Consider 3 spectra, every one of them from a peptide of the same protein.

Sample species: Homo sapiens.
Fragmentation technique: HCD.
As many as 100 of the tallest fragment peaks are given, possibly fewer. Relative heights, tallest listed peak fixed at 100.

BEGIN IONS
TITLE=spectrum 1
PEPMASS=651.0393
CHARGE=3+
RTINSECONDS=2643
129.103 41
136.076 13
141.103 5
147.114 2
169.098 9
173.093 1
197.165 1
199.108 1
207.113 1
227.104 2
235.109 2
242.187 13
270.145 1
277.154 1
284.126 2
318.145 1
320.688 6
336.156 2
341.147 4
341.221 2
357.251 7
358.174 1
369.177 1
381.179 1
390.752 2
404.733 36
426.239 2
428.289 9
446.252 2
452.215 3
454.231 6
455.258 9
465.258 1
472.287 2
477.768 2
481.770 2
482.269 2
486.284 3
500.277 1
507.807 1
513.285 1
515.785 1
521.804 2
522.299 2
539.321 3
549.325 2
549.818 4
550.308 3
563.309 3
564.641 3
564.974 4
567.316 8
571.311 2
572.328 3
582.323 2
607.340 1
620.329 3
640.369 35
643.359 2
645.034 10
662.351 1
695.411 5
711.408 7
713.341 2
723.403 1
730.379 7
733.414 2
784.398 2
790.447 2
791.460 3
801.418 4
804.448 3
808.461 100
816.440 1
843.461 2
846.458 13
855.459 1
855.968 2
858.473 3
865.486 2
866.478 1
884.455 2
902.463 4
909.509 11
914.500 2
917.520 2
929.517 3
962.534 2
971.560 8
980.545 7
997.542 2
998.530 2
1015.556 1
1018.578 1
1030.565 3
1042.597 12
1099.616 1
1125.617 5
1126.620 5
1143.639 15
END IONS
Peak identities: 147.114 y1; 357.251 y3; 428.289 y4; 640.369 y6; 320.688 y6^2; 711.408 y7; 808.461 y8; 404.733 y8^2; 909.509 y9; 455.258 y9^2; 980.545 y10; 855.459 y16^2; 242.187 b2; 582.323 b5; 695.411 b6; 971.560 b8; 486.284 b8^2; 1042.597 b9; 521.804 b9^2; 1143.639 b10; 572.328 b10^2; 846.458 b16^2; 129.103 y1-18; 790.447 y8-18; 446.252 y9-18^2; 962.534 y10-18; 481.770 y10-18^2; 733.414 y14-18^2; 477.768 b8-17^2; 513.285 b9-17^2; 1126.620 b10-17; 645.034 p-18^3; 141.103 internal PA-28; 169.098 internal PA; 173.093 internal AT; 199.108 internal TP; 207.113 internal YA-28; 227.104 internal PE; 235.109 internal YA; 270.145 internal ATP; 277.154 internal LY; 284.126 internal APD; 318.145 internal YAT-18; 336.156 internal YAT; 341.147 internal PEN; 341.221 internal NLL; 381.179 internal PAPD; 452.215 internal PAPDA; 454.231 internal PENL; 567.316 internal PENLL; 730.379 internal PENLLY; 136.076 imm(Y); 855.968 y16^2 isotope
Leading candidate: LKPENLLYATPAPDAPLK [98%]

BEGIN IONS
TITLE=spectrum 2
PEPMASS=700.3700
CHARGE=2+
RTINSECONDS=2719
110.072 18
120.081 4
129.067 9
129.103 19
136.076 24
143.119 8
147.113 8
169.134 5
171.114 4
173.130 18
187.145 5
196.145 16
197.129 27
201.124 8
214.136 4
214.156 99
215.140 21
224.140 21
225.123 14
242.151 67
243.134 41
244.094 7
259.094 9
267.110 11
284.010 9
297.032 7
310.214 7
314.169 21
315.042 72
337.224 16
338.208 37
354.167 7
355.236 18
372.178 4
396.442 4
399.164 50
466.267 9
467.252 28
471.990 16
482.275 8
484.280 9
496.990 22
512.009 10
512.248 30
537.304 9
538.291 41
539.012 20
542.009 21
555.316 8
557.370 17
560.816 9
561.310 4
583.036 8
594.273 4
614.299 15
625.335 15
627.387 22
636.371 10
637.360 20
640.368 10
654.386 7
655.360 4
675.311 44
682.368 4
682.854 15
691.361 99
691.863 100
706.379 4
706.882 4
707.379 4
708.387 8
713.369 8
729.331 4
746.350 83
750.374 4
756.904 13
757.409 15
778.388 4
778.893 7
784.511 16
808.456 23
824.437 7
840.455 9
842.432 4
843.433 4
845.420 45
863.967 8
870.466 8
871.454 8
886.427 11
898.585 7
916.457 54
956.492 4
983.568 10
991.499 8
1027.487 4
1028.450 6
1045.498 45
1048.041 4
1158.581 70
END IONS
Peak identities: 399.164 y3; 512.248 y4; 675.311 y5; 746.350 y6; 845.420 y7; 916.457 y8; 1045.498 y9; 1158.581 y10; 242.151 b2; 355.236 b3; 484.280 b4; 555.316 b5; 654.386 b6; 244.094 y2-18; 1027.487 y9-18; 224.140 b2-18; 225.123 b2-17; 337.224 b3-18; 338.208 b3-17; 466.267 b4-18; 467.252 b4-17; 537.304 b5-18; 538.291 b5-17; 636.371 b6-18; 637.360 b6-17; 871.454 b8-17; 983.568 b9-18; 560.816 b10-18^2; 561.310 b10-17^2; 625.335 b11-18^2; 214.156 a2; 691.361 p-18^2; 143.119 internal AV-28; 171.114 internal AV; 215.140 internal LE-28; 243.134 internal LE; 267.110 internal HE; 110.072 imm(H); 136.076 imm(Y); 691.863 p-18^2 isotope
Leading candidate: QILEAVAYLHEN [99%]

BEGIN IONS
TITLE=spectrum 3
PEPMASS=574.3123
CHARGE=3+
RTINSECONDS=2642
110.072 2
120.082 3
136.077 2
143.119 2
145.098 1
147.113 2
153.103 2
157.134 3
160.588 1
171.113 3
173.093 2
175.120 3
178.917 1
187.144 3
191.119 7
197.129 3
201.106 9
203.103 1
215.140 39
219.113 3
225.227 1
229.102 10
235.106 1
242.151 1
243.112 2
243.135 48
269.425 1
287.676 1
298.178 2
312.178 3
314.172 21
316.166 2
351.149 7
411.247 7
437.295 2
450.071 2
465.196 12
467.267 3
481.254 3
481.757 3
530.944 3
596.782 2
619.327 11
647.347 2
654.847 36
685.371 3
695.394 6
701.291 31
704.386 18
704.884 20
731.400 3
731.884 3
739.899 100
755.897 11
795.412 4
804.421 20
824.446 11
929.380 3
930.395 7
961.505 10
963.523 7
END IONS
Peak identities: 175.120 y1; 312.178 y2; 411.247 y3; 695.394 y6; 824.446 y7; 961.505 y8; 481.254 y8^2; 619.327 y10^2; 654.847 y11^2; 704.386 y12^2; 739.899 y13^2; 804.421 y14^2; 243.135 b2; 314.172 b3; 647.347 b6; 795.412 y14-18^2; 215.140 a2; 143.119 internal AV-28; 171.113 internal AV; 235.106 internal AY; 242.151 internal AVA; 110.072 imm(H); 136.077 imm(Y); 481.757 y8^2 isotope; 704.884 y12^2 isotope
Leading candidate: LEAVAYLHENGIVHR [99%]

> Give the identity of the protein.
Calcium/calmodulin-dependent protein kinase type IV (CAMK4, Q16566).

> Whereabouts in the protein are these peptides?
QILEAVAYLHEN (147-158), LEAVAYLHENGIVHR (149-163), LKPENLLYATPAPDAPLK (165-182).

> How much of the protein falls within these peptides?
A total of 35 of 473 residues (7%).